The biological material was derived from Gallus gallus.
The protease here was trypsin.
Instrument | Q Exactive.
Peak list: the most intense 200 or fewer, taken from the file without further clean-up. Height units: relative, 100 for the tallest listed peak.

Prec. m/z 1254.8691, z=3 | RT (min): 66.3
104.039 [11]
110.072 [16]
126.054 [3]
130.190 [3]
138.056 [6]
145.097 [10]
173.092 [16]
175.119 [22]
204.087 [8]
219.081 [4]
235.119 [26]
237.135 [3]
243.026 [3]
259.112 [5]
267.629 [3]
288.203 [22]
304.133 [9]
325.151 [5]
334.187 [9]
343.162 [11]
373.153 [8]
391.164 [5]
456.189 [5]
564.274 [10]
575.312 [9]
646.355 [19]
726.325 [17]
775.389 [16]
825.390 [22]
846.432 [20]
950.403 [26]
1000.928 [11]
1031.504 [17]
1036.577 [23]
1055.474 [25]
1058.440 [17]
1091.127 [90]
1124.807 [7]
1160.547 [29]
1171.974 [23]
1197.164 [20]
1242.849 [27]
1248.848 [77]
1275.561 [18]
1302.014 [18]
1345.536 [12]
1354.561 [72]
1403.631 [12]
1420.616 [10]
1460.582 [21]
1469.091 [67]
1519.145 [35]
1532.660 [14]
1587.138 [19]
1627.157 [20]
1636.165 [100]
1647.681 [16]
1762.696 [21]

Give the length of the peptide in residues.
34 amino acid residues.

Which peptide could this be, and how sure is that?
1. TAMSTPHVTEPMHAENEHDDEQDENAAEASAELR [0.99]

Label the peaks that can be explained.
110.072 = immonium H | 145.097 = a2 | 173.092 = b2 | 175.119 = y1 | 219.081 = MS internal | 235.119 = PH internal | 237.135 = HV internal | 288.203 = y2 | 304.133 = b3 | 334.187 = PHV internal | 343.162 = AAEA internal | 373.153 = b4-H2O | 391.164 = b4 | 564.274 = PHVTE internal | 575.312 = y5 | 646.355 = y6 | 726.325 = b7 | 775.389 = y7 | 825.390 = b8 | 846.432 = y8 | 950.403 = y17++ | 1000.928 = b18++ | 1031.504 = y10 | 1055.474 = b10 | 1058.440 = b19++ | 1160.547 = y11 | 1171.974 = y21++ | 1248.848 = precursor-H2O+++ | 1275.561 = y12 | 1302.014 = b23++ | 1345.536 = y24-H2O++ | 1354.561 = y24++ | 1403.631 = y13 | 1420.616 = b13 | 1460.582 = y26-H2O++ | 1519.145 = y27++ | 1532.660 = y14 | 1627.157 = y29-H2O++ | 1636.165 = y29++ | 1647.681 = y15 | 1762.696 = y16

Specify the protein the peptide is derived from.
Moesin (MSN, A0A1D5NYK7), residues 465 to 498.

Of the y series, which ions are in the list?
y1, y2, y5, y6, y7, y8, y10, y11, y12, y13, y14, y15, y16, y17, y21, y24, y27 and y29.

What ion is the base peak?
m/z 1636.165 is y29++: the last 29 residues (PHVTEPMHAENEHDDEQDENAAEASAELR), charge 2+.